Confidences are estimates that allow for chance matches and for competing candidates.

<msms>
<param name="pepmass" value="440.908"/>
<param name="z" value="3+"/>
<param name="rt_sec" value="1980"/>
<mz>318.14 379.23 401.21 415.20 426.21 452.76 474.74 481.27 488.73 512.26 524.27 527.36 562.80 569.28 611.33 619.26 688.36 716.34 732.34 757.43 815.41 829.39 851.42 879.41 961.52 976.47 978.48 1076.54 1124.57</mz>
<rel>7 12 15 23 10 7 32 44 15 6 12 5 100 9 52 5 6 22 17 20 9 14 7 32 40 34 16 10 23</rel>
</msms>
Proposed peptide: VPYGFH[+57.0215]GLFVK
Confidence in the match: 0.60
Close rivals: VPYGFHGLFVK[+57.0215] 0.10
These differ only in where the modification sits.
Observed mass: 1319.702 Da
Annotated peaks (best match): y6++ (379.23); y7++ (452.76); y8++ (481.27); int FH[+57.0215]GL (512.26); y9++ (562.80); y10++ (611.33); y6 (757.43); y8 (961.52); y9 (1124.57)

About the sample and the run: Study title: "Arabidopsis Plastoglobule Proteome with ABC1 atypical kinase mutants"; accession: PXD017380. Sampled organism(s): Arabidopsis thaliana. Sample conditions: strain: Col-0; time: 2.5 weeks growth; medium: soil, 16 hour photoperiod. The protease here was trypsin. The instrument in this experiment was Q Exactive.